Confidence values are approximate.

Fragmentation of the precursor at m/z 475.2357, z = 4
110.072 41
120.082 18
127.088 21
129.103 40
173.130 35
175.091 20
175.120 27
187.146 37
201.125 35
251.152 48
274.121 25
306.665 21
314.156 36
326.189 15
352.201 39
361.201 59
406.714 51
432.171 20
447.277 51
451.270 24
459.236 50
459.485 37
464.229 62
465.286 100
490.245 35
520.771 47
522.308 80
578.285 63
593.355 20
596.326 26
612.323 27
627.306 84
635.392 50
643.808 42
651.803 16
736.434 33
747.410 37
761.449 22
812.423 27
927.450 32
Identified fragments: y1 +R = 175.120 | y2 +W = 361.201 | y3 +E = 490.245 | y4 +H = 627.306 | y4++ = 314.156 | y6 +GK = 812.423 | y6++ = 406.714 | y7 +D = 927.450 | y7++ = 464.229 | y8++ +I = 520.771 | y9++ +D = 578.285 | y10++ +M = 643.808 | b2 +HL = 251.152 | b3 +T = 352.201 | b4 +I = 465.286 | b5 +M[Oxidation] = 612.323 | b5++ = 306.665 | b4-H2O = 447.277 | precursor-CH4SO++++ = 459.236 | H immonium = 110.072 | precursor-CH4SO++++ isotope = 459.485
Putative peptide: HLTIM[Oxidation]MDIDGKHEWR, leaning, 80%; HLTIMM[Oxidation]DIDGKHEWR, doubtful, 20%
The fragments leave the site open.
Measured neutral mass: 1896.914 Da

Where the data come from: The origin of the sample is Homo sapiens. The enzyme used for digestion was trypsin. MS/MS fragmentation: HCD.